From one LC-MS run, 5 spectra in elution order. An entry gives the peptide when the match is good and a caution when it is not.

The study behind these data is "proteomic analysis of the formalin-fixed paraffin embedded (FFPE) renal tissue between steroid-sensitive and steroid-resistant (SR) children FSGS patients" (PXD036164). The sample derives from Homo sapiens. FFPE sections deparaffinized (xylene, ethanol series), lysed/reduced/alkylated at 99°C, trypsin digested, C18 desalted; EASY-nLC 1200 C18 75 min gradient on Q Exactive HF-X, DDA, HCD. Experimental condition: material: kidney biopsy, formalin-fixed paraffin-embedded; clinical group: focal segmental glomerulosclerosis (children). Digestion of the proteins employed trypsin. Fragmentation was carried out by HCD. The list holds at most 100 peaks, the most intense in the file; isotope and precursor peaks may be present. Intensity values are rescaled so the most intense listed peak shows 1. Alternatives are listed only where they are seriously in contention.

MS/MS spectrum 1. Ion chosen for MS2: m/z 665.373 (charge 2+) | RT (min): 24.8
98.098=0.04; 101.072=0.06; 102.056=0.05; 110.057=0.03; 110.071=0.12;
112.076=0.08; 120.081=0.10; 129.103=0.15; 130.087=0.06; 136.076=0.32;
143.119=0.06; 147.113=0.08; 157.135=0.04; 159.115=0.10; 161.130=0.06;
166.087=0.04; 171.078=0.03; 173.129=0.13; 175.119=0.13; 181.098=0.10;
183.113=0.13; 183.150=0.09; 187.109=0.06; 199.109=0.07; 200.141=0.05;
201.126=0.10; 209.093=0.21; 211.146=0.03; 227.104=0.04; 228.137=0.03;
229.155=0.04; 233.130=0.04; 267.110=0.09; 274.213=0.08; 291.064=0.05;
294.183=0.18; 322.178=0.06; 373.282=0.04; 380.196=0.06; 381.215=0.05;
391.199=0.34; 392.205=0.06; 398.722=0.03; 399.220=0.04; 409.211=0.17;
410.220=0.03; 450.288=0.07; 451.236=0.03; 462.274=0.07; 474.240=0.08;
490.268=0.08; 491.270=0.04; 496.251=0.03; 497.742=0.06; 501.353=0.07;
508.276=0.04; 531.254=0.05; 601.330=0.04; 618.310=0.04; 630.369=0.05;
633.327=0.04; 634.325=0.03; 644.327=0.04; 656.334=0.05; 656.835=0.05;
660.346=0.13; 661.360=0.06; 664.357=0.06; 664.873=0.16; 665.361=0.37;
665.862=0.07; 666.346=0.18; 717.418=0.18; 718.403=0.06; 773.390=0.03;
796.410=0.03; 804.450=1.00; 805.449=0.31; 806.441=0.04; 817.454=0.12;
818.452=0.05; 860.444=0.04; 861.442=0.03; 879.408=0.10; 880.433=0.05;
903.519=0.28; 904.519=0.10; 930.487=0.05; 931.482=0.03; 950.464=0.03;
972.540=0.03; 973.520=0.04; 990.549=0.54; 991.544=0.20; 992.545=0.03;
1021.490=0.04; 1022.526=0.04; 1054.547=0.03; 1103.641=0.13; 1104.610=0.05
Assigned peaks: -
Top candidate: none found

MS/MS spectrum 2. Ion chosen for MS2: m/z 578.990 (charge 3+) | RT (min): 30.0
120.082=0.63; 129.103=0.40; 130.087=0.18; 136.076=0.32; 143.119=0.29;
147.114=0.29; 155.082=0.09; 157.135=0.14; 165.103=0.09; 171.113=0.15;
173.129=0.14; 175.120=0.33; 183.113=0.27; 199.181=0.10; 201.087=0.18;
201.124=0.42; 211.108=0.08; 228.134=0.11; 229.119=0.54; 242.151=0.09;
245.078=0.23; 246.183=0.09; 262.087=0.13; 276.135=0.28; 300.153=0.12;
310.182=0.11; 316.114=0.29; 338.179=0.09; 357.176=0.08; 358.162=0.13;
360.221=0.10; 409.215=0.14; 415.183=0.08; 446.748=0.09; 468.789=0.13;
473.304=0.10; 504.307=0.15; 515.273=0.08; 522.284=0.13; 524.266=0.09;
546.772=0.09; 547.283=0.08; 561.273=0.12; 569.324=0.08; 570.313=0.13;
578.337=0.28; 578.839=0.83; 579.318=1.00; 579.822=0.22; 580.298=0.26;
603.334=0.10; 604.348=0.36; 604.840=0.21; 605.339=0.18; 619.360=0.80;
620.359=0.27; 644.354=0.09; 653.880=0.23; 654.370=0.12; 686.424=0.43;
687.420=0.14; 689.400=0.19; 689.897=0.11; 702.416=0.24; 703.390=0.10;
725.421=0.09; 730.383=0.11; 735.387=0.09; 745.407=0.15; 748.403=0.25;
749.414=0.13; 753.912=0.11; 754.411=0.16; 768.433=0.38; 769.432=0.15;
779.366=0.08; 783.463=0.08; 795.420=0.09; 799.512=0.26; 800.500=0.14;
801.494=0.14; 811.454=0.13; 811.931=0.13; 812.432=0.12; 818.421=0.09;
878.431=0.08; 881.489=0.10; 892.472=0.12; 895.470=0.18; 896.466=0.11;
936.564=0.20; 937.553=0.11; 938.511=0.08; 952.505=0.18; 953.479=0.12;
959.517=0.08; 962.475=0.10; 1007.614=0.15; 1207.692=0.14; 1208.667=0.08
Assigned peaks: 147.114 [y1] | 246.183 [y2] | 360.221 [y3] | 473.304 [y4] | 686.424 [y6] | 799.512 [y7] | 936.564 [y8] | 468.789 [y8(2+)] | 1007.614 [y9] | 504.307 [y9(2+)] | 1207.692 [y11] | 604.348 [y11(2+)] | 653.880 [y12(2+)] | 689.400 [y13(2+)] | 753.912 [y14(2+)] | 229.119 [b2] | 358.162 [b3] | 129.103 [y1-18] | 130.087 [y1-17] | 745.407 [y14-17(2+)] | 211.108 [b2-18] | 201.124 [a2] | 242.151 [int. AVA] | 316.114 [int. DEA] | 415.183 [int. DEAV] | 689.897 [y13(2+) iso1] | 754.411 [y14(2+) iso1]
Top candidate: LDEAVAEAHLGK(fo)LNVK
Confidence: good
Runners-up: nothing close
Calculated mass: 1733.9312 Da | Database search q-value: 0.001 | From protein: Adenosylhomocysteinase (AHCY, P23526)

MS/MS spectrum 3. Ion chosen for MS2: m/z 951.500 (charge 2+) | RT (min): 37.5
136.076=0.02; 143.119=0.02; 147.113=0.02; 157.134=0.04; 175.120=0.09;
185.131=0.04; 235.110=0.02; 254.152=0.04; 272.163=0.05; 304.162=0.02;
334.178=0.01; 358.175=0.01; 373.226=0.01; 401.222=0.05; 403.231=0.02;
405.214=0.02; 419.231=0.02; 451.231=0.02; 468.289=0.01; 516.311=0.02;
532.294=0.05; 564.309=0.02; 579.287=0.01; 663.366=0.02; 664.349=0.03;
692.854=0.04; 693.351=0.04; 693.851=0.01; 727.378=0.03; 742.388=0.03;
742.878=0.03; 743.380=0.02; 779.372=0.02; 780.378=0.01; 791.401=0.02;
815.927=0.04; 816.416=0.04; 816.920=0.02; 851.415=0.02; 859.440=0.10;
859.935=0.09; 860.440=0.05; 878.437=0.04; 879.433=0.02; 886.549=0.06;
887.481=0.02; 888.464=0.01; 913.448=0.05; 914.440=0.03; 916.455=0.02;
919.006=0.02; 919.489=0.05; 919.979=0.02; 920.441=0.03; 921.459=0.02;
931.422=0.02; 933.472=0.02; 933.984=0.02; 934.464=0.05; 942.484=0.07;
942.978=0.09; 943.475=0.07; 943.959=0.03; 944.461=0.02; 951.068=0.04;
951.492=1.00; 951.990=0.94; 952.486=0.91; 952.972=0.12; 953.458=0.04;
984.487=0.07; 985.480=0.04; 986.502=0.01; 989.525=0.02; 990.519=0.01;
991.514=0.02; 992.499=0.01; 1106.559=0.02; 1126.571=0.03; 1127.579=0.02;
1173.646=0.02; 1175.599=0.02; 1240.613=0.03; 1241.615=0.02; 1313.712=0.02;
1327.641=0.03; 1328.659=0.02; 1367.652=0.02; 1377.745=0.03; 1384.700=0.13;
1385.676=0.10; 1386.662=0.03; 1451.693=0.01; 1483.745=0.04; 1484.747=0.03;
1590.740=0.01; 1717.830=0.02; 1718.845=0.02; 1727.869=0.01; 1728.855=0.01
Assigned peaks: 175.120 [y1] | 304.162 [y2] | 451.231 [y3] | 564.309 [y4] | 727.378 [y5] | 913.448 [y7] | 984.487 [y8] | 1126.571 [y9] | 1240.613 [y10] | 1327.641 [y11] | 664.349 [y11(2+)] | 1384.700 [y12] | 692.854 [y12(2+)] | 1483.745 [y13] | 742.388 [y13(2+)] | 815.927 [y14(2+)] | 1717.830 [y15] | 859.440 [y15(2+)] | 185.131 [b2] | 272.163 [b3] | 419.231 [b4] | 989.525 [b10] | 1175.599 [b12] | 1727.869 [b16] | 1367.652 [y12-17] | 254.152 [b3-18] | 401.222 [b4-18] | 791.401 [b15-17(2+)] | 157.134 [a2] | 942.484 [prec-18(2+)] | 942.978 [prec-17(2+)] | 951.492 [prec(2+)] | 235.110 [int. SF] | 334.178 [int. SFV] | 358.175 [int. VGSN] | 136.076 [imm Y] | 693.351 [y12(2+) iso1] | 693.851 [y12(2+) iso2] | 859.935 [y15(2+) iso1] | 860.440 [y15(2+) iso2] | 943.475 [prec-17(2+) iso1] | 951.990 [prec(2+) iso1] | 952.486 [prec(2+) iso2] | 1127.579 [y9 iso1] | 1241.615 [y10 iso1] | 1484.747 [y13 iso1] | 1718.845 [y15 iso1]
Top candidate: AISFVGSNK(me)AGEYIFER
Confidence: good
Runners-up: nothing close
Calculated mass: 1900.9683 Da | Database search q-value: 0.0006 | From protein: Methylmalonate-semialdehyde/malonate-semialdehyde dehydrogenase [acylating], mitochondrial (ALDH6A1, Q02252)

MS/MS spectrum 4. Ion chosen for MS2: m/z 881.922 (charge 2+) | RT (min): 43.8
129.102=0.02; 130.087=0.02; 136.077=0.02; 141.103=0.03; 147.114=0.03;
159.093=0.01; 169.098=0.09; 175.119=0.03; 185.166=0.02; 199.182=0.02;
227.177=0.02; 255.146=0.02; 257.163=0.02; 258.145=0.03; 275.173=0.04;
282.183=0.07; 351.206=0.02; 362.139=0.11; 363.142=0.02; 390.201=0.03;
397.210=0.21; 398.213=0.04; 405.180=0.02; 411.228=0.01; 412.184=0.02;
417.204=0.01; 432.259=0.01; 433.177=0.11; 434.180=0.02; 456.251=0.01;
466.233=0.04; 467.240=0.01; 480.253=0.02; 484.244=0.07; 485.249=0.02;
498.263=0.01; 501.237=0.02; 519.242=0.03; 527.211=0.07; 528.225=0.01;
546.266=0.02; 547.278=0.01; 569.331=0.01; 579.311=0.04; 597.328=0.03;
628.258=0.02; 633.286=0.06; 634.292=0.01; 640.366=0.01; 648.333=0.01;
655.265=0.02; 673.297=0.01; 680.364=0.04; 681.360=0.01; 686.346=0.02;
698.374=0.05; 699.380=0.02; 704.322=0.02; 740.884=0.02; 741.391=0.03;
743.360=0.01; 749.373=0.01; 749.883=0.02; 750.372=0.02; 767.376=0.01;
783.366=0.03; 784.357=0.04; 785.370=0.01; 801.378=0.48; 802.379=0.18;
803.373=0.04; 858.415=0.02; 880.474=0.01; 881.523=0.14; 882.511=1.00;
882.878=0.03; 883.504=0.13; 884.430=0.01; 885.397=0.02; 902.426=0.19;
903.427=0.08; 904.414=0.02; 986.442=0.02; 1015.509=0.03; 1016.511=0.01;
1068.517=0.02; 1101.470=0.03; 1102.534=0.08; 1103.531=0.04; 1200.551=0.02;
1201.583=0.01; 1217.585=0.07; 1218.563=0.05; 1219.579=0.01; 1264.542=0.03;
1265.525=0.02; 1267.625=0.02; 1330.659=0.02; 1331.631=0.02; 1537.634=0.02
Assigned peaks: 147.114 [y1] | 275.173 [y2] | 390.201 [y3] | 519.242 [y4] | 633.286 [y5] | 704.322 [y6] | 801.378 [y7] | 902.426 [y8] | 1015.509 [y9] | 1102.534 [y10] | 1217.585 [y11] | 1330.659 [y12] | 749.883 [y14(2+)] | 362.139 [b3] | 433.177 [b4] | 546.266 [b5] | 129.102 [y1-18] | 130.087 [y1-17] | 257.163 [y2-18] | 258.145 [y2-17] | 501.237 [y4-18] | 783.366 [y7-18] | 784.357 [y7-17] | 885.397 [y8-17] | 1200.551 [y11-17] | 405.180 [a4] | 141.103 [int. PA-28] | 169.098 [int. PA] | 282.183 [int. IPA] | 397.210 [int. PALD] | 412.184 [int. PANE] | 417.204 [int. DSLT] | 484.244 [int. PALDS] | 527.211 [int. PANED] | 597.328 [int. PALDSL] | 363.142 [b3 iso1] | 398.213 [int. PALD iso1] | 434.180 [b4 iso1] | 485.249 [int. PALDS iso1] | 634.292 [y5 iso1] | 802.379 [y7 iso1] | 903.427 [y8 iso1] | 1016.511 [y9 iso1] | 1103.531 [y10 iso1]
Top candidate: C(triox)IPALDSLTPANEDQK
Confidence: good
Runners-up: nothing close
Calculated mass: 1761.8091 Da | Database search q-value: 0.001 | From protein: 60 kDa heat shock protein, mitochondrial (HSPD1, P10809)

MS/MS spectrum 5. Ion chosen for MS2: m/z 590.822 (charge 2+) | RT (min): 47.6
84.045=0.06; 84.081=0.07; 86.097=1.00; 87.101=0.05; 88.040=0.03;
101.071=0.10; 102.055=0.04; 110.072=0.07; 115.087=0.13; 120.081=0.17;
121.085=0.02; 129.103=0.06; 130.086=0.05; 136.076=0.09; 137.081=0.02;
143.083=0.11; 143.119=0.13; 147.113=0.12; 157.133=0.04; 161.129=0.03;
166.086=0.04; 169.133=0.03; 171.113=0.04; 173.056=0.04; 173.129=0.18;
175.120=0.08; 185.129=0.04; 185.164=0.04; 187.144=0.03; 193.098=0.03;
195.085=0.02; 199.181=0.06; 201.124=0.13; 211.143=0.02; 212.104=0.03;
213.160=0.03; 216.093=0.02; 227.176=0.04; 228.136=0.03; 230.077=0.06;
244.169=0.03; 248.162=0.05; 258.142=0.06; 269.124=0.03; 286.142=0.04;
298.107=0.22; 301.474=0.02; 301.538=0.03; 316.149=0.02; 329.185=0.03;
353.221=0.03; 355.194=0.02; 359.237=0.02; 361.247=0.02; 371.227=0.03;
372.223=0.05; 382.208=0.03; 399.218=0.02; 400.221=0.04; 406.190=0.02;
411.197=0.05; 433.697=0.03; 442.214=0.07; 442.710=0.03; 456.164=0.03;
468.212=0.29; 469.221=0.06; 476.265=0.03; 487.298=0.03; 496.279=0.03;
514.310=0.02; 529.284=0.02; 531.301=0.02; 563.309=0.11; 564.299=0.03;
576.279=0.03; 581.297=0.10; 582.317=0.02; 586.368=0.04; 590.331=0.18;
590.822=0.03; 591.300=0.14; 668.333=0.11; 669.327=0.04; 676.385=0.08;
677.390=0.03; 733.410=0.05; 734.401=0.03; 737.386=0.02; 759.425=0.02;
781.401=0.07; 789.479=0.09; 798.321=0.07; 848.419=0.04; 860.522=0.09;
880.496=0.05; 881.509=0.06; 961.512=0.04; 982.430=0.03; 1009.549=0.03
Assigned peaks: 147.113 [y1] | 298.107 [y2] | 411.197 [y3] | 468.212 [y4] | 581.297 [y5] | 668.333 [y6] | 476.265 [y9(2+)] | 143.083 [b2] | 400.221 [b5] | 129.103 [y1-18] | 130.086 [y1-17] | 212.104 [b3-18] | 269.124 [b4-18] | 382.208 [b5-18] | 582.317 [b7-18] | 115.087 [a2] | 372.223 [a5] | 590.822 [prec(2+)] | 329.185 [int. ASGL] | 371.227 [int. SGLL] | 84.081 [imm K-17] | 86.097 [imm L/I] | 87.101 [imm L/I iso1]
Top candidate: AASGLLSIGLC(triox)K
Confidence: good
Runners-up: nothing close
Calculated mass: 1179.6169 Da | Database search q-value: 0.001 | From protein: Medium-chain acyl-CoA ligase ACSF2, mitochondrial (ACSF2, Q96CM8)